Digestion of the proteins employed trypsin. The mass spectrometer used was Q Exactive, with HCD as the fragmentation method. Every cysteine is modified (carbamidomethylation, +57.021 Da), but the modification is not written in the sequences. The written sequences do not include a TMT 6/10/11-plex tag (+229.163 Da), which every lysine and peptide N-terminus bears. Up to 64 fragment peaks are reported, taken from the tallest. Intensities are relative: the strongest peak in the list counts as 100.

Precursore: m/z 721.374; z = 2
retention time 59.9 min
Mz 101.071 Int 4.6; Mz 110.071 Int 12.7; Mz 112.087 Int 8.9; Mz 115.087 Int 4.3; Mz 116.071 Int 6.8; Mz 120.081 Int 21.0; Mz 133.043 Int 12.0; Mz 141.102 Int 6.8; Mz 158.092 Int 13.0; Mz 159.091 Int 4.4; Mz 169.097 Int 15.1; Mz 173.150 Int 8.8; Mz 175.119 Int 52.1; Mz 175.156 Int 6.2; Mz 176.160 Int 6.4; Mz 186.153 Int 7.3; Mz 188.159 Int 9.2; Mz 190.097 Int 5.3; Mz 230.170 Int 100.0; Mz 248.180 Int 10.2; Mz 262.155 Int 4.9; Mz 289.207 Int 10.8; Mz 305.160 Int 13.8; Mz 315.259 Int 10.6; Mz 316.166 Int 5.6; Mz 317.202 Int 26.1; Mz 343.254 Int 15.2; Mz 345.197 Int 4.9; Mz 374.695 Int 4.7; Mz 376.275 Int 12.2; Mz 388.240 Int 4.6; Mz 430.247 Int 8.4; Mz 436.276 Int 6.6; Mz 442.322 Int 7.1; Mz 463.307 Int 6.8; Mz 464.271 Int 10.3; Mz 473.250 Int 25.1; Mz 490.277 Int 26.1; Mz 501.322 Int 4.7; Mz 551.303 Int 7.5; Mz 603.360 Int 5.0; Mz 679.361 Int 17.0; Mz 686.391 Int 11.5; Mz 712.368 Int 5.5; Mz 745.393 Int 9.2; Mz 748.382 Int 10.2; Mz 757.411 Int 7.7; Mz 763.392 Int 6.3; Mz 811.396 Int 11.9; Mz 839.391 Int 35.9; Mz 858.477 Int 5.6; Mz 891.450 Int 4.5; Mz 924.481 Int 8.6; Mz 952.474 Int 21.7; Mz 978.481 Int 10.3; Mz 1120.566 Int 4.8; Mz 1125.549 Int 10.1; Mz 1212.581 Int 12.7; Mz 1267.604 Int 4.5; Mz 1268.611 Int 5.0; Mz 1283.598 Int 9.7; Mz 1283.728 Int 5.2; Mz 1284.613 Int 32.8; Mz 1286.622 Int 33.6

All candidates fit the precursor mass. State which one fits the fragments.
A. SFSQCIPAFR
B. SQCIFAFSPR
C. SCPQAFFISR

Answer: A
Tally of matched b and y ions: 14 for A, 3 for B and 4 for C.

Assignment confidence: high, 99%
Peak identities: 230.17 cleaved tag, 175.12 y(1)+, 839.39 b(5)+, 317.20 b(1)+, 490.28 y(4)+, 473.25 y(4)-NH3+, 952.47 b(6)+, 120.08 F immonium, 679.36 b(4)+, 169.10 internal PA, 305.16 y(2)-NH3+, 158.09 y(1)-NH3+, 133.04 C(cam) immonium, 811.40 a(5)+, 289.21 a(1)+, 464.27 b(2)+, 978.48 y(8)+, 1125.55 y(9)+, 112.09 R-NH3 immonium, 924.48 a(6)+, 551.30 b(3)+, 141.10 internal PA-CO, 436.28 a(2)+, 763.39 y(6)+, 316.17 internal PAF, 712.37 precursor-H2O++, 603.36 y(5)+, 1120.57 b(8)+, 101.07 Q immonium, 891.45 y(7)+